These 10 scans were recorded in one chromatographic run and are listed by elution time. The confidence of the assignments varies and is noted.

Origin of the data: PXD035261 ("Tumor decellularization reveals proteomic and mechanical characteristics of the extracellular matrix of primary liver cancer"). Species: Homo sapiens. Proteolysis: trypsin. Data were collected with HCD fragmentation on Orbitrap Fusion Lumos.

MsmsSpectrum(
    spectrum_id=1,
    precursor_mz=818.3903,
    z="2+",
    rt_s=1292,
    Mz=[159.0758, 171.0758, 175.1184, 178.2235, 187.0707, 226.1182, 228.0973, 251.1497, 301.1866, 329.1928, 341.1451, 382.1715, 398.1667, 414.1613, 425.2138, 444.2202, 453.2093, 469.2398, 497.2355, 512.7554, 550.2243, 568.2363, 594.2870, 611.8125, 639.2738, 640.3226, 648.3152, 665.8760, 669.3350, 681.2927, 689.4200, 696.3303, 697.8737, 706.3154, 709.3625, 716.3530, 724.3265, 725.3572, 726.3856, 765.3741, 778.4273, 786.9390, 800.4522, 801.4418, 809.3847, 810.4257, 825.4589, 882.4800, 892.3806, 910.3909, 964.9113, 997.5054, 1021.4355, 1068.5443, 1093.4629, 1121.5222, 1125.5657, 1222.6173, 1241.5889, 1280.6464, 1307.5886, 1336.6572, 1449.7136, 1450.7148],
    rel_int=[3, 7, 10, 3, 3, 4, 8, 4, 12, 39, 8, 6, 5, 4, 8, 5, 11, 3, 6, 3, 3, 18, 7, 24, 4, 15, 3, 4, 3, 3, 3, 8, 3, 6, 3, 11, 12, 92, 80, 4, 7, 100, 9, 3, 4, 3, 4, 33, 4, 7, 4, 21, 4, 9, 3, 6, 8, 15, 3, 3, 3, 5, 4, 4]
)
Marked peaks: y1 = 175.1184, y3 = 329.1928, y4 = 444.2202, y7 = 726.3856, y8 = 825.4589, y9 = 882.4800, y10 = 997.5054, y11 = 1068.5443, y12 = 1125.5657, y13 = 1222.6173, y13++ = 611.8125, y14++ = 640.3226, y15 = 1336.6572, y16 = 1449.7136, y16++ = 725.3572, b2 = 187.0707, b5 = 414.1613, b7 = 568.2363, b8 = 639.2738, b11 = 910.3909, b15 = 1307.5886, y7-NH3 = 709.3625, y16-H2O++ = 716.3530, b7-H2O = 550.2243, b11-H2O = 892.3806, a2 = 159.0758, precursor-H2O++ = 809.3847, internal-P[Oxidation]G = 171.0758, internal-PGA = 226.1182, internal-P[Oxidation]GG = 228.0973, internal-PGAD = 341.1451, internal-P[Oxidation]GGPG = 382.1715, internal-PGADG = 398.1667, internal-P[Oxidation]GGPGA = 453.2093, internal-PGADGV = 497.2355, y16 isotope = 1450.7148
Peptide candidates:
1. GEP[Oxidation]GGPGADGVPGKDGPR [0.75]

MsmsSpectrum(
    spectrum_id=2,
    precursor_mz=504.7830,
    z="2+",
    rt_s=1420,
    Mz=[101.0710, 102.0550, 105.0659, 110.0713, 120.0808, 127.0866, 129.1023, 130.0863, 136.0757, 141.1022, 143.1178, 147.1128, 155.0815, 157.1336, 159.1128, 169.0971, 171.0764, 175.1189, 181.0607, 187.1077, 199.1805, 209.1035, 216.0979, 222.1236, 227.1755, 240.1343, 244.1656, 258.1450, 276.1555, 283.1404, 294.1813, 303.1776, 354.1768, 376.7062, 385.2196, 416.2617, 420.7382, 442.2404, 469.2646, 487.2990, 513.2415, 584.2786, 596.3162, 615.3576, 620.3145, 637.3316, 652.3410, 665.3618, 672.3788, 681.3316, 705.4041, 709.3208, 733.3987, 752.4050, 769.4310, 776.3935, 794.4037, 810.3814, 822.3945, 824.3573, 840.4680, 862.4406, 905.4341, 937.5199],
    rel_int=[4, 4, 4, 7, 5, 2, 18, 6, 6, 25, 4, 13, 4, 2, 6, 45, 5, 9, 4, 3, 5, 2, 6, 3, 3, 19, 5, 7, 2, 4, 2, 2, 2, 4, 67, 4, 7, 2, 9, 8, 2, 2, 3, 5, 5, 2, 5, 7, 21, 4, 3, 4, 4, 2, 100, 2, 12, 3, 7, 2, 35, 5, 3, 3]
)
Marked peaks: y1 = 175.1189, y2 = 303.1776, y3 = 416.2617, y4 = 487.2990, y5 = 615.3576, y6 = 672.3788, y7 = 769.4310, y7++ = 385.2196, y8 = 840.4680, y8++ = 420.7382, y9 = 937.5199, y9++ = 469.2646, b2 = 169.0971, b3 = 240.1343, y7-NH3 = 752.4050, y7-NH3++ = 376.7062, b3-H2O = 222.1236, a2 = 141.1022, internal-PG-CO = 127.0866, internal-PG = 155.0815, internal-PGQ = 283.1404, internal-APGQ = 354.1768, immonium Q = 101.0710
Peptide candidates:
1. APAPGQALQR [0.99]
Formula: C43H73N15O13; Intensity explained: 66%; Bond coverage: 9 of 9; Termini: one end was not made by the enzyme

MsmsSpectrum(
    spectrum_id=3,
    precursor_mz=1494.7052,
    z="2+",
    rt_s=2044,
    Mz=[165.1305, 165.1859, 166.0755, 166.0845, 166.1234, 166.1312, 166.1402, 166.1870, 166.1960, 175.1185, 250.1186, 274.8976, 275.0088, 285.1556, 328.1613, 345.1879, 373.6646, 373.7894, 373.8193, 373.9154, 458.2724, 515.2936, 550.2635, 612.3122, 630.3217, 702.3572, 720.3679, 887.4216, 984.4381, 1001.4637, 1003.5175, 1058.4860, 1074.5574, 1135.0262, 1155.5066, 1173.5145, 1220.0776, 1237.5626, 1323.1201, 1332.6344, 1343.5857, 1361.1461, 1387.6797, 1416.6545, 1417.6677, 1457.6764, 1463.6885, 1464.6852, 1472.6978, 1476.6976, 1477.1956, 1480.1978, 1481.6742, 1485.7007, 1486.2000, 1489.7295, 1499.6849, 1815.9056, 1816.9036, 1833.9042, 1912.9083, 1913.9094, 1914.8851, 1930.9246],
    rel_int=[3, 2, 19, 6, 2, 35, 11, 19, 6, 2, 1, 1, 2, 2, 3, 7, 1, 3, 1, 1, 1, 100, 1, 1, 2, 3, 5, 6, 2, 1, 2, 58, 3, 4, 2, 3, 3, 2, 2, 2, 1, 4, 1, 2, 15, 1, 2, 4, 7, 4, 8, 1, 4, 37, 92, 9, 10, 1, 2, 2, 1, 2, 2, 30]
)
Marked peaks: y1 = 175.1185, y3 = 345.1879, y4 = 458.2724, y5 = 515.2936, y6 = 630.3217, y9 = 887.4216, y10 = 1001.4637, y11 = 1058.4860, y12 = 1173.5145, y15 = 1499.6849, y24++ = 1135.0262, y26++ = 1220.0776, y28++ = 1332.6344, y29++ = 1361.1461, y30++ = 1417.6677, b6 = 550.2635, b8 = 720.3679, b11 = 1003.5175, b12 = 1074.5574, b17 = 1489.7295, b20 = 1815.9056, b21 = 1930.9246, b27++ = 1237.5626, y3-NH3 = 328.1613, y6-H2O = 612.3122, y10-NH3 = 984.4381, y12-H2O = 1155.5066, y15-H2O = 1481.6742, y31-NH3++ = 1457.6764, b3-H2O = 250.1186, b8-H2O = 702.3572, b17-NH3 = 1472.6978, b21-H2O = 1912.9083, b21-NH3 = 1913.9094, precursor-H2O++ = 1485.7007, precursor-NH3++ = 1486.2000, b20 isotope = 1816.9036
Peptide candidates:
1. GPP[Oxidation]GPQGLP[Oxidation]GLAGTAGEP[Oxidation]GRDGNP[Oxidation]GSDGLP[Oxidation]GR [0.75]

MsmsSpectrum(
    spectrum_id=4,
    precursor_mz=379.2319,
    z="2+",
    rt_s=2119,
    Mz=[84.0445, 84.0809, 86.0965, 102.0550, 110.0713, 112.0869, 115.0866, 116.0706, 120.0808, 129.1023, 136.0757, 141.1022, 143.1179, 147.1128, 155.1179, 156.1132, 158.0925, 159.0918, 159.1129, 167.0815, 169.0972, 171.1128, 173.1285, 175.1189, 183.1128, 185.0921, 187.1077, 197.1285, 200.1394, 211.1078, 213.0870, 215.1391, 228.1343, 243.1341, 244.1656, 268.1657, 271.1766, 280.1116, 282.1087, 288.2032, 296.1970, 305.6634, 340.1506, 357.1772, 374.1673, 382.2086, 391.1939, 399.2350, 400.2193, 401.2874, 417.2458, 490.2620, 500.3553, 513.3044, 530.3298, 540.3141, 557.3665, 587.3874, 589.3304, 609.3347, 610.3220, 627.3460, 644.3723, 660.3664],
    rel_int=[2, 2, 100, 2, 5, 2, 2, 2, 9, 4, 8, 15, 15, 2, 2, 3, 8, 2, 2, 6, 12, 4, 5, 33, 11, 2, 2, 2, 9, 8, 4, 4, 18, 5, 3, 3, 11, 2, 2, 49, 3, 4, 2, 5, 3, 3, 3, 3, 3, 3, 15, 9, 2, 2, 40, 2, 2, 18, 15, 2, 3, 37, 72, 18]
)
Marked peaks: y1 = 175.1189, y2 = 288.2032, y3 = 401.2874, y4 = 530.3298, b2 = 171.1128, b3 = 228.1343, b4 = 357.1772, y1-NH3 = 158.0925, y2-NH3 = 271.1766, y4-NH3 = 513.3044, a2 = 143.1179, a3 = 200.1394, internal-EL-CO = 215.1391, internal-EL = 243.1341, immonium E-H2O = 84.0445, immonium L/I = 86.0965, immonium E = 102.0550, immonium R-NH3 = 112.0869
Peptide candidates:
1. GLGELLR [0.90]
Formula: C33H60N10O10; Intensity explained: 48%; Bond coverage: 5 of 6; Termini: one end was not made by the enzyme

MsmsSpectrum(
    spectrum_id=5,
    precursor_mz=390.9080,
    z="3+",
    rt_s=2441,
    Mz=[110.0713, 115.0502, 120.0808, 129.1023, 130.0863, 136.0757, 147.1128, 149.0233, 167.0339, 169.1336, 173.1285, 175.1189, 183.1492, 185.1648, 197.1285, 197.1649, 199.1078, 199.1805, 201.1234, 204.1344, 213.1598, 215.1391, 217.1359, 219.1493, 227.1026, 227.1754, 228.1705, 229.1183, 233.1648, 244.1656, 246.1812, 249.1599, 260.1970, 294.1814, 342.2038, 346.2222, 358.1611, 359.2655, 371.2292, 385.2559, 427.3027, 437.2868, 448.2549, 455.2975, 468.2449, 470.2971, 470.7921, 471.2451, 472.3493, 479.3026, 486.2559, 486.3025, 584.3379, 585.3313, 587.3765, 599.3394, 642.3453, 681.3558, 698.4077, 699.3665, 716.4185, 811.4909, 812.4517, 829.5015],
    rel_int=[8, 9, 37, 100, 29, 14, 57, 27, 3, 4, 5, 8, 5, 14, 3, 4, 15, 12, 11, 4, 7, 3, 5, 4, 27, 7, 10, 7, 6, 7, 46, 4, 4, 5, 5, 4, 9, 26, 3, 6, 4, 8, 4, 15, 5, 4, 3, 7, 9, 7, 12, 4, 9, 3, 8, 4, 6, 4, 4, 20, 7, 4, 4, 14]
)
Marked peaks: y1 = 147.1128, y2 = 246.1812, y3 = 359.2655, y4 = 472.3493, y5 = 587.3765, y6 = 716.4185, y7 = 829.5015, y8++ = 479.3026, b2 = 115.0502, b5 = 455.2975, b6 = 584.3379, b7 = 699.3665, b8 = 812.4517, y1-H2O = 129.1023, y1-NH3 = 130.0863, y2-H2O = 228.1705, y6-H2O = 698.4077, y7-H2O = 811.4909, y8-H2O++ = 470.2971, y8-NH3++ = 470.7921, b5-H2O = 437.2868, b5-H2O++ = 219.1493, b7-H2O = 681.3558, a5 = 427.3027, internal-DLI = 342.2038, internal-LED = 358.1611, internal-KLE = 371.2292, internal-LEDL = 471.2451, internal-KLED = 486.2559
Peptide candidates:
1. GGVKLEDLIVK [0.99]
Formula: C53H95N13O16; Intensity explained: 60%; Bond coverage: 9 of 10; Termini: one end was not made by the enzyme

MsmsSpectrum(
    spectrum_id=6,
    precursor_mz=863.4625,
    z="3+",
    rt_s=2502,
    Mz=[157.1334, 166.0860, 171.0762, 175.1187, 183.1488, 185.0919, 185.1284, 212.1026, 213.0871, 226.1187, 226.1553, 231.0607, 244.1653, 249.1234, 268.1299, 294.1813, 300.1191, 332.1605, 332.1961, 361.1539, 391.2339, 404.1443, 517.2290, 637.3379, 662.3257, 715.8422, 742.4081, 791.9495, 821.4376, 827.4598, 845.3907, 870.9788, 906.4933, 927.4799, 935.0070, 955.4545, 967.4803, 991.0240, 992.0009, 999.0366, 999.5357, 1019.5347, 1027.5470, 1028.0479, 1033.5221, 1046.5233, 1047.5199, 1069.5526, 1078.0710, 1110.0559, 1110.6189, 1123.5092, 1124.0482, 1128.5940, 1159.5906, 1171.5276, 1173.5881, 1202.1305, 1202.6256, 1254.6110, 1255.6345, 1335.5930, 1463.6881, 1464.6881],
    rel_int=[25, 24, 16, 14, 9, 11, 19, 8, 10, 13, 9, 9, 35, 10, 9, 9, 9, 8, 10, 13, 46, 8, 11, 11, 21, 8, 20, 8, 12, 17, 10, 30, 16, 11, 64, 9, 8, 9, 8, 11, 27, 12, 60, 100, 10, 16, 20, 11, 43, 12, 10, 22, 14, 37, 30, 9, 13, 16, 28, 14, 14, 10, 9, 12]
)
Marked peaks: y1 = 175.1187, y13++ = 742.4081, y14++ = 791.9495, y15++ = 827.4598, y16++ = 870.9788, y17++ = 906.4933, y18++ = 935.0070, y19++ = 999.0366, y20++ = 1027.5470, y21++ = 1078.0710, y22++ = 1128.5940, y23++ = 1202.1305, b2 = 185.1284, b3 = 332.1961, y21-NH3++ = 1069.5526, a2 = 157.1334, y19++ isotope = 999.5357, y20++ isotope = 1028.0479, y23++ isotope = 1202.6256
Peptide candidates:
1. AIFTTGQGASAVGLTAYVQRHPVSR via the M+1 peak [0.99]
Formula: C114H183N35O34; Intensity explained: 48%; Bond coverage: 12 of 24

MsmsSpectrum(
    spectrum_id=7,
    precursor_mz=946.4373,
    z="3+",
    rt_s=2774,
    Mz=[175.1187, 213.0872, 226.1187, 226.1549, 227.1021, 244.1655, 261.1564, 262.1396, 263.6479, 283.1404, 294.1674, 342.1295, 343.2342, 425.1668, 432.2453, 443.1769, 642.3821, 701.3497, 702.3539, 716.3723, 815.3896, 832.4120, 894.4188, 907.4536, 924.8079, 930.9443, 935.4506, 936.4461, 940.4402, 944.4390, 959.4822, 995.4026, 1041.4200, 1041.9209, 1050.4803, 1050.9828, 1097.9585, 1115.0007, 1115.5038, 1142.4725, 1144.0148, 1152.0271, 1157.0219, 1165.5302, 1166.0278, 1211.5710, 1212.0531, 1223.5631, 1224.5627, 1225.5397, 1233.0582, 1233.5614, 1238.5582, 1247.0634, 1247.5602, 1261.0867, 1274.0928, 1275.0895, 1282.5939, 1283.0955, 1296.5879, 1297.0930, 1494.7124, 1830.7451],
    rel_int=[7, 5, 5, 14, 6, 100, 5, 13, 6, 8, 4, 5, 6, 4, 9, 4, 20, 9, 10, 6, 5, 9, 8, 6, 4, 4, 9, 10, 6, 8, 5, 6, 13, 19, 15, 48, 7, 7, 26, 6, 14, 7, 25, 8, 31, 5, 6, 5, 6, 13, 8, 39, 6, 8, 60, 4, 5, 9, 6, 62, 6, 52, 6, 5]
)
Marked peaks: y2 = 262.1396, y4 = 432.2453, y6 = 642.3821, y14 = 1494.7124, b8 = 995.4026, b9 = 1142.4725, b18++ = 1041.4200, b19++ = 1097.9585, b18++ isotope = 1041.9209
Peptide candidates:
1. MFDC[Carbamidomethyl]RDVAFTVGEGEDHDIPIGIDK via the M+1 peak [0.90]
Formula: C122H186N32O42S2; Intensity explained: 11%; Bond coverage: 7 of 24

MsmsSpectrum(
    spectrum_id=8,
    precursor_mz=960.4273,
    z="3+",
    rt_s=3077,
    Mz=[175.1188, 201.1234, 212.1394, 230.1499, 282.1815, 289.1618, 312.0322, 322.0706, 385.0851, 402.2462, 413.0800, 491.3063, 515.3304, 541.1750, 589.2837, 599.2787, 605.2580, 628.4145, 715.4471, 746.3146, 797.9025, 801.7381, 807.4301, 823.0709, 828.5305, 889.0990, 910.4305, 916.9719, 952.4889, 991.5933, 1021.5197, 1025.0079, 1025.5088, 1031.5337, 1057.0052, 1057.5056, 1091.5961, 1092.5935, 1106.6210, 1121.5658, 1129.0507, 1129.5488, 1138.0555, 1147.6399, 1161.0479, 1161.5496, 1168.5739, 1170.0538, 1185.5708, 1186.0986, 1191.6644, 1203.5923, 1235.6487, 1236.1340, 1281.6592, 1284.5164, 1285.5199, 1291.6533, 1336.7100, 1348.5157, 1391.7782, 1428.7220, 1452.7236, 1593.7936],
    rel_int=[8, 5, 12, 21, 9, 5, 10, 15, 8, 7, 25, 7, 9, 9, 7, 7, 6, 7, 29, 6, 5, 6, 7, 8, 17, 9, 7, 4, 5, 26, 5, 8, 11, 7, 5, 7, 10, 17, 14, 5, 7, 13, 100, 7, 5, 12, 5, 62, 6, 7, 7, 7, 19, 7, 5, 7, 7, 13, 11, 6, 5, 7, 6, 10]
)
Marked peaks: y1 = 175.1188, y2 = 289.1618, y3 = 402.2462, y4 = 515.3304, y5 = 628.4145, y6 = 715.4471, y7 = 828.5305, y8 = 991.5933, y9 = 1106.6210, y11 = 1336.7100, y13 = 1593.7936, y17++ = 1057.0052, y19++ = 1170.0538, y20+++ = 823.0709, b2 = 312.0322, b3 = 413.0800, b4 = 541.1750, y17-CH4SO++ = 1025.0079, y19-CH4SO++ = 1138.0555, y19-H2O++ = 1161.0479, y19-NH3++ = 1161.5496, a3 = 385.0851, internal-LS = 201.1234, internal-TK-H2O = 212.1394, internal-TK = 230.1499, internal-PESER = 599.2787, internal-PESERM[Oxidation] = 746.3146, y17-CH4SO++ isotope = 1025.5088, y17++ isotope = 1057.5056
Peptide candidates:
1. C[Trioxidation]C[Carbamidomethyl]TKPESERM[Oxidation]PC[Carbamidomethyl]TEDYLSLILNR [0.80]
2. C[Trioxidation]C[Carbamidomethyl]TKPESERMP[Oxidation]C[Carbamidomethyl]TEDYLSLILNR [0.05]
The doubt is over which residue is modified.

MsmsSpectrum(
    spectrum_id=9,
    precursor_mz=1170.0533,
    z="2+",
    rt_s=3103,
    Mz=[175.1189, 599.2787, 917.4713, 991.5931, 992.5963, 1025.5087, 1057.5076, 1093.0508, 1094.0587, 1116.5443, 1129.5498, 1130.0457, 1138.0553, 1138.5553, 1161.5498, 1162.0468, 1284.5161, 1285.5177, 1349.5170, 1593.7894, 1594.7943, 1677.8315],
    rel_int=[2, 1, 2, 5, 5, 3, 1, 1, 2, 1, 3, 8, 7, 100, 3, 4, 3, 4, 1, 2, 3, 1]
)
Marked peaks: y1 = 175.1189, y8 = 991.5931, y13 = 1593.7894, b5 = 599.2787, b11-CH4SO = 1284.5161, precursor-CH4SO++ = 1138.0553, precursor-NH3++ = 1161.5498, y8 isotope = 992.5963, precursor-NH3++ isotope = 1162.0468, b11-CH4SO isotope = 1285.5177, y13 isotope = 1594.7943
Peptide candidates:
1. PESERM[Oxidation]PC[Carbamidomethyl]TEDYLSLILNR [0.55]

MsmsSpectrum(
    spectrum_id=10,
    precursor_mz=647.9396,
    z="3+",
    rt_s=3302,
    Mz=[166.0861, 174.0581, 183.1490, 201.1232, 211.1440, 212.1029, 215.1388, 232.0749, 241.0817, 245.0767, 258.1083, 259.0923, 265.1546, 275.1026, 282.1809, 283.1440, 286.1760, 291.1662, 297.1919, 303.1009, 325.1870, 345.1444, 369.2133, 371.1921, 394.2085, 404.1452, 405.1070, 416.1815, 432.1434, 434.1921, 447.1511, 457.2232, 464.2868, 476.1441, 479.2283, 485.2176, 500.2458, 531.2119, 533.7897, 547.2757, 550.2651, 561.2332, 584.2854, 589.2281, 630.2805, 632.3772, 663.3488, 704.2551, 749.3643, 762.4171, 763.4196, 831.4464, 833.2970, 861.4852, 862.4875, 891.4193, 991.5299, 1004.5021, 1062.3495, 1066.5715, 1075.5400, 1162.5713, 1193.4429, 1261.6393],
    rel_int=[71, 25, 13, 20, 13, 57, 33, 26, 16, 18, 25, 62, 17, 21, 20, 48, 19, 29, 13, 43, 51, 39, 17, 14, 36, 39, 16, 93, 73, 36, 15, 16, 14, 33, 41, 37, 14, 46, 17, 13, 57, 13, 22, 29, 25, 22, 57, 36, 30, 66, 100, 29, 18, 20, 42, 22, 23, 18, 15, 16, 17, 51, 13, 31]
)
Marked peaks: y1 = 166.0861, y2 = 265.1546, y6 = 749.3643, b2 = 232.0749, b4 = 476.1441, b5 = 589.2281, b6 = 704.2551, b7 = 833.2970, b10 = 1193.4429, b9-H2O = 1062.3495, a5 = 561.2332
Peptide candidates:
1. AC[Carbamidomethyl]EDIDEC[Carbamidomethyl]SLPNIC[Carbamidomethyl]VF [0.90]
Formula: C80H124N20O30S3; Intensity explained: 15%; Bond coverage: 8 of 15; Termini: one end was not made by the enzyme